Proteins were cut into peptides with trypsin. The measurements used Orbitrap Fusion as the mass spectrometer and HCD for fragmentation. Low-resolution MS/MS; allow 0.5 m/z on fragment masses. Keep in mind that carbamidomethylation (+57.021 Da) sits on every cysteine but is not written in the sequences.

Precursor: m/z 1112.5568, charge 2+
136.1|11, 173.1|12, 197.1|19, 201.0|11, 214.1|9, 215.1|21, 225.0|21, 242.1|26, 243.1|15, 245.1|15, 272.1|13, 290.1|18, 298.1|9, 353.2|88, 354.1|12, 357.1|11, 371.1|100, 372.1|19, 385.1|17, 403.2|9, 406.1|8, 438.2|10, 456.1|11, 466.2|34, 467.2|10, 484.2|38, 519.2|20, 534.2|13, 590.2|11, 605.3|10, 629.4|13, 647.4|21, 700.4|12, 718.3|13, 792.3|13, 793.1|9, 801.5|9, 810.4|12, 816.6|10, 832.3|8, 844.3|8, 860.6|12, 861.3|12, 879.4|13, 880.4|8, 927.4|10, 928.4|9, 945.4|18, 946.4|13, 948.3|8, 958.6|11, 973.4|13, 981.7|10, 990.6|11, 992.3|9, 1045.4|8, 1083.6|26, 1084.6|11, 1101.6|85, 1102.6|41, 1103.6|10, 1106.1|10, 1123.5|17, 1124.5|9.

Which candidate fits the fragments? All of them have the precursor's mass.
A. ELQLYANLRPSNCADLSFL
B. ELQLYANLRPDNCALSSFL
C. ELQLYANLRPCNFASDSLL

Best fit: C
How many b and y ions match? 12 for A, 11 for B and 15 for C.

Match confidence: confident
What each peak is: 371.1 = b3, 353.2 = b3-H2O, 1101.6 = b9, 1102.6 = b9 isotope, 484.2 = b4, 466.2 = b4-H2O, 1083.6 = b9-H2O, 215.1 = a2, 225.0 = b2-H2O, 647.4 = b5, 372.1 = b3 isotope, 945.4 = b8, 1123.5 = y10, 245.1 = y2, 534.2 = y5, 629.4 = b5-H2O, 718.3 = b6, 946.4 = b8 isotope, 700.4 = b6-H2O, 136.1 = immonium Y, 927.4 = b8-H2O, 605.3 = y6, 1124.5 = y10 isotope, 832.3 = b7